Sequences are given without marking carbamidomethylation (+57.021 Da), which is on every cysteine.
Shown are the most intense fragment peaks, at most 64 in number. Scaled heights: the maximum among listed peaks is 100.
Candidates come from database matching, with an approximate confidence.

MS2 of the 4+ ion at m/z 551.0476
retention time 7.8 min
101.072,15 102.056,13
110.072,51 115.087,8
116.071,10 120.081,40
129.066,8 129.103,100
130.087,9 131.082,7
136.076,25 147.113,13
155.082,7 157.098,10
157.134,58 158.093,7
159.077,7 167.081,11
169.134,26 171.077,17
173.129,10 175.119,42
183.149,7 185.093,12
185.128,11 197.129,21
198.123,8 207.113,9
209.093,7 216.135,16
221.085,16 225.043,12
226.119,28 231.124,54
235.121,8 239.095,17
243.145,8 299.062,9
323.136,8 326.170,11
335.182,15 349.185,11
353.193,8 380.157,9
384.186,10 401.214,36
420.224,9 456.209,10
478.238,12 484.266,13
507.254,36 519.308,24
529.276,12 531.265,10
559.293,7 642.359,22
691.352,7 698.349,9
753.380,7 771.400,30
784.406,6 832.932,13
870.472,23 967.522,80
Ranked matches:
1. ALSKHPSVGDNKPVELQPER [almost certain]
Modified residues: none
Elemental formula: C95H157N29O31
Theoretical neutral mass: 2200.1600 Da
Explained intensity: 45%
Precursor neutral mass: 2200.161 Da
Residues the ladder does not order: A1-L2, S3-H5, S7-V8, G9-K12, P18-E19
Marked peaks: Q immonium (101.072); E immonium (102.056); H immonium (110.072); a2 (157.134); y1-NH3 (158.093); y1 (175.119); b2 (185.128); int(PVE) (326.170); int(SKH-H2O) (335.182); int(SKH) (353.193); y3-NH3 (384.186); y3 (401.214); int(PSVGD) (456.209); y8²⁺ (484.266); b5-H2O (519.308); y4 (529.276); y5 (642.359); y12²⁺ (691.352); y6-H2O (753.380); y6 (771.400); y14²⁺ (784.406); y15²⁺ (832.932); y7 (870.472); y8 (967.522)

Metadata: Taxonomy: Homo sapiens. Recorded for this sample: strain: primary human umbilical vein endothelial cells (HUVEC); material: cells; extract: nuclear protein fraction; treatment: untreated control; method: Q Exactive, data-dependent label-free. Protein digestion was performed with trypsin. Fragmentation was done with HCD.